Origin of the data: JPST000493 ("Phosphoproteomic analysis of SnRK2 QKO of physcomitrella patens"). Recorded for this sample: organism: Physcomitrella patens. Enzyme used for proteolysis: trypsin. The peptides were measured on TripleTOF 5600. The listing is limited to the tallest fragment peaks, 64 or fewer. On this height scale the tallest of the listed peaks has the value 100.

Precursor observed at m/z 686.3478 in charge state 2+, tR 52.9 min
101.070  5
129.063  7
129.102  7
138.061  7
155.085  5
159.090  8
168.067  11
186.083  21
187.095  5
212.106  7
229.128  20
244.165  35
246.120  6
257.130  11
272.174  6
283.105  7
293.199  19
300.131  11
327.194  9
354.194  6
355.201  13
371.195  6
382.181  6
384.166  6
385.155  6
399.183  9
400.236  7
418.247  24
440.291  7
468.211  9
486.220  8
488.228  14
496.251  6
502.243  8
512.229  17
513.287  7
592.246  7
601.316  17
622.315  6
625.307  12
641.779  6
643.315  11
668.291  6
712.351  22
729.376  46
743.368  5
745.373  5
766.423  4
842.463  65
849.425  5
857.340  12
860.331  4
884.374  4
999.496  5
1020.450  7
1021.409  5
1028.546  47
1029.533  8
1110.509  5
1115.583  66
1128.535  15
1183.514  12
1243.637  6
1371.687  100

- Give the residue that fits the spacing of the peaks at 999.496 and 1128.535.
  The residue mass of glutamate (E) is 129.043, which matches the gap of 129.039.

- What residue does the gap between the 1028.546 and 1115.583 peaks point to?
  Taking the difference yields 87.037, in agreement with serine (S), residue mass 87.032.

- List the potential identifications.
  GAGASWIQLDEPK
Conf.: 99%
Not ruled out: -

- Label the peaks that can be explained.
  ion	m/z
precursor	1371.69
y9	1115.58
y7	842.46
y8	1028.55
y6	729.38
y2	244.17
y6-NH3	712.35
y5	601.32
b6-H2O	512.23
b11	1128.54
y4	488.23
y3-H2O	355.20
b7-H2O	625.31
b7	643.32
imm(W)	159.09
internal QLDE	486.22
y1-H2O	129.10
y11 2+	622.32
y11	1243.64
a2	101.07
b10	999.50
b11-H2O	1110.51

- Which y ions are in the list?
  y2, y4, y5, y6, y7, y8, y9 and y11.

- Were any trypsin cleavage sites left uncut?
  Count: 0.

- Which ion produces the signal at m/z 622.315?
  Peak at m/z 622.315, assigned y11 2+: the last 11 residues (GASWIQLDEPK), charge 2+.

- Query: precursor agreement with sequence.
  The expected m/z is 686.3488, making the error -1.4 ppm.